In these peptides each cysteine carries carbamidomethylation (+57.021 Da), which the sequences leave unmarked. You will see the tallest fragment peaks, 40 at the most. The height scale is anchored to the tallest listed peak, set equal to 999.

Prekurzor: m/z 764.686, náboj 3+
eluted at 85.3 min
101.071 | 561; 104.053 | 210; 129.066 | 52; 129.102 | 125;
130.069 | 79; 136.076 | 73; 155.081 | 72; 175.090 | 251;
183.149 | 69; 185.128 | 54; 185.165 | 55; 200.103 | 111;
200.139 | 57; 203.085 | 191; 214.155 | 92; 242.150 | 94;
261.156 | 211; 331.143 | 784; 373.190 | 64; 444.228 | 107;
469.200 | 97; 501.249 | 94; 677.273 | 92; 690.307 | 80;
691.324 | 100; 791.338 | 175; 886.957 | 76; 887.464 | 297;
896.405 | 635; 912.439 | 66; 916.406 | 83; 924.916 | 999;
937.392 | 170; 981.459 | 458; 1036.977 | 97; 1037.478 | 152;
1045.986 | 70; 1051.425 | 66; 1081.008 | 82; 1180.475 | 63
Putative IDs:
#1 MAQLGPISDAKENPYGEDDNK	0.99
Modified residues: none; Protein match: Integrator complex subunit 14 (INTS14, Q96SY0); Residues: 366-386; Measured neutral mass: 2291.036 Da
Assignments: 261.156 y2 +NK; 677.273 y6; 937.392 y8 +PY; 469.200 y8++; 1051.425 y9 +N; 1180.475 y10 +E; 690.307 y12++ +AK; 791.338 y14++ +SD; 896.405 y16++ +PI; 924.916 y17++ +G; 981.459 y18++ +L; 1081.008 y20++ +AQ; 203.085 b2 +MA; 331.143 b3 +Q; 444.228 b4 +L; 501.249 b5 +G; 129.102 y1-H2O; 916.406 y17-NH3++; 1036.977 y19-NH3++; 175.090 a2; 155.081 GP internal; 200.103 AQ internal; 200.139 AK internal; 214.155 QL-CO internal; 242.150 QL internal; 101.071 imm Q; 104.053 imm M; 136.076 imm Y; 1037.478 y19-NH3++ 13C

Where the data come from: Sample organism: Homo sapiens. Sample conditions: material: cells; strain: 143B.TK- and its rho0 derivative (mixed); method: SILAC labelling, Q Exactive; silac mix: rho0 cells versus parental 143B.TK- cells. The proteins had been digested by trypsin. Dissociation method: HCD.